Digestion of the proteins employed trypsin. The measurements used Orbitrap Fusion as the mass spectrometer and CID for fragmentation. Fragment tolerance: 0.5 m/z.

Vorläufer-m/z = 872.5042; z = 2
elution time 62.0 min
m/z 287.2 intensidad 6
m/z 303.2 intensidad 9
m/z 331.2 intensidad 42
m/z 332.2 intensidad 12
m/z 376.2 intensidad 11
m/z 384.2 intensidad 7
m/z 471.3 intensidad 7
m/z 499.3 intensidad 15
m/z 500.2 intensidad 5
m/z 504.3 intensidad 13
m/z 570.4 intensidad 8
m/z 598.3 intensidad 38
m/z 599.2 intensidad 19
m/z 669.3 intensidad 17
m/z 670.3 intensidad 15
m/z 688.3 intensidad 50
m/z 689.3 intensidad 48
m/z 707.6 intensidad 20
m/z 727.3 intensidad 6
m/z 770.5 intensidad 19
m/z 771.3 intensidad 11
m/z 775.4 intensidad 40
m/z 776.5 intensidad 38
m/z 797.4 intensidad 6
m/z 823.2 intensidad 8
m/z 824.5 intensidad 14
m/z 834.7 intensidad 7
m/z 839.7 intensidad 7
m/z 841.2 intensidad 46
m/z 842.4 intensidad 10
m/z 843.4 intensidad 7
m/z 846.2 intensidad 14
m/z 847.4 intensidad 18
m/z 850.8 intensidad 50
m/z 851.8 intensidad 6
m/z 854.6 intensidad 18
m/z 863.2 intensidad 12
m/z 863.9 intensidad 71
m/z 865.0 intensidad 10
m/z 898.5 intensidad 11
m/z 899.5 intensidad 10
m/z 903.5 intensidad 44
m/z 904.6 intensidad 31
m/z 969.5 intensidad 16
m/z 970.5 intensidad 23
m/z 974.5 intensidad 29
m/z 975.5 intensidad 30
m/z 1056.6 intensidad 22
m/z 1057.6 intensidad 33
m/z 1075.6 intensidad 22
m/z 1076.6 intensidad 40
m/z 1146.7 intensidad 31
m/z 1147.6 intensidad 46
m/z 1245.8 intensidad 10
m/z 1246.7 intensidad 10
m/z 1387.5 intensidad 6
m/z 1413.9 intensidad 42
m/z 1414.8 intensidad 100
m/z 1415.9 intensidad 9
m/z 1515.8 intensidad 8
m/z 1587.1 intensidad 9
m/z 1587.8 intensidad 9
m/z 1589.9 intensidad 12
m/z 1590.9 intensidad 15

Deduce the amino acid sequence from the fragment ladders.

With a charge of 2+, the precursor at m/z 872.5042 amounts to 1742.994 Da as a neutral molecule.

y-ion ladder, read starting at the C-terminus, from H2O plus a proton (19.018):
y1 376.2: +357.2 = K(+229.16)
y2 504.3: +128.1 = Q
y4 688.3: +184.0 = a mass that would fit A + L/I, or P + S
y5 775.4: +87.1 = S
y(n) 903.5: +128.1 = a mass that would fit Q, or A + G
y(n) 974.5: +71.0 = A
y(n) 1075.6: +101.1 = T
y(n) 1146.7: +71.1 = A
y(n) 1245.8: +99.1 = V
y(n) 1413.9: +168.1 = a mass that would fit A + P
Spacing between the final y ion and MH+: 330.1 = T with the terminal +229.16

Take a proton (1.007) as the start and read the b series from the N-terminus:
b1 331.2: +330.2 = T with the terminal +229.16
b3 499.3: +168.1 = a mass that would fit A + P
b4 598.3: +99.0 = V
b5 669.3: +71.0 = A
b6 770.5: +101.2 = T
b(n) 898.5: +128.0 = a mass that would fit Q, or A + G
b(n) 969.5: +71.0 = A
b(n) 1056.6: +87.1 = S

The complement of y 903.5 lies 57.0 from b 898.5: G

These steps get as far as (+229.16)-T<gap 168.1>VATAGAS<gap 184.0>QK(+229.16), leaving the gaps open.

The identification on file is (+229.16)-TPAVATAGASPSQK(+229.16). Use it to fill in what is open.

168.1: PA, 168.090 by calculation
184.0: PS, 184.085 by calculation
Whole peptide: calculated 1742.993 Da, measured 1742.994.

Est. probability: 99%
Marked peaks: 303.2 (a1+) | 331.2 (b1+) | 376.2 (y1+) | 471.3 (a3+) | 499.3 (b3+) | 500.2 (b3+ 13C) | 504.3 (y2+) | 570.4 (a4+) | 598.3 (b4+) | 599.2 (b4+ 13C) | 669.3 (b5+) | 688.3 (y4+) | 707.6 (y13++) | 770.5 (b6+) | 771.3 (b6+ 13C) | 775.4 (y5+) | 863.9 (parent-H2O++) | 898.5 (b8+) | 903.5 (y7+) | 904.6 (y7+ 13C) | 969.5 (b9+) | 974.5 (y8+) | 1056.6 (b10+) | 1075.6 (y9+) | 1146.7 (y10+) | 1245.8 (y11+) | 1413.9 (y13+)